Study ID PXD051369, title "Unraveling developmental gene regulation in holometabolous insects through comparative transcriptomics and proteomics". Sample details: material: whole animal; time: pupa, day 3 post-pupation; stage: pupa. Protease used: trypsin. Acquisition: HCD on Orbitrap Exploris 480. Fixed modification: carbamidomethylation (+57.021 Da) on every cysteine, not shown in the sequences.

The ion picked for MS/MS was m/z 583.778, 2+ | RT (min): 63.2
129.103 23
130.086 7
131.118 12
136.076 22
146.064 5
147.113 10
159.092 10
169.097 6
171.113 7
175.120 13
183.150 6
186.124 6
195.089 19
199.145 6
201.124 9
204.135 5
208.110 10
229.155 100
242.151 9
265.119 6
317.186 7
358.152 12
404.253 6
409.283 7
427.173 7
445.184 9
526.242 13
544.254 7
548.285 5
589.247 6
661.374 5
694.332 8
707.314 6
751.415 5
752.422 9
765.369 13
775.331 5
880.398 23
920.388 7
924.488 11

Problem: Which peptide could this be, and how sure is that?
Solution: GHYSVYSGSPL
Confidence: confident, 99%

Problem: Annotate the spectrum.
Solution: 229.155 = y2, 195.089 = b2, 358.152 = b3, 445.184 = b4, 544.254 = b5, 707.314 = b6, 427.173 = b4-H2O, 526.242 = b5-H2O, 920.388 = b9-H2O, 136.076 = Imm-Y

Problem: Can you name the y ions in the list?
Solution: y2.

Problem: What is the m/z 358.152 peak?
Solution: That peak, m/z 358.152, is b3: the first 3 residues (GHY), charge 1+.

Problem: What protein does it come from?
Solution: Odorant binding protein (fmxg11J9, C0SQ82), residues 118 to 128.

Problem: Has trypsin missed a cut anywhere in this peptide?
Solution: There are none.